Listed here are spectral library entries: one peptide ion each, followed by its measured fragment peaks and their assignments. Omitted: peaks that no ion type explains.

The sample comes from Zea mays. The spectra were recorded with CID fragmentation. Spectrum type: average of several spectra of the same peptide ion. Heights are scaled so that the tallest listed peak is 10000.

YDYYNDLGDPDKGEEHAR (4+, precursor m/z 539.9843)
251.100 (3101) [a2], 341.175 (1396) [internal PDK]
383.203 (3291) [y3], 442.154 (1805) [b3]
471.220 (1144) [y8++], 519.743 (8130) [y9++]
605.214 (2173) [b4], 605.766 (10000) [y11++]
641.287 (2717) [y5], 662.305 (3359) [y12++]
698.310 (8403) [y6], 719.254 (1422) [b5]
719.818 (2637) [y13++], 768.334 (2069) [y14-NH3++]
776.842 (2734) [y14++], 777.342 (4021) [y14++ 13C]
826.404 (3162) [y7], 834.281 (3179) [b6]
858.376 (3098) [y15++], 941.425 (2737) [y8]
1038.466 (1549) [y9], 1039.481 (1866) [y9 13C]
Estimated confidence: 99%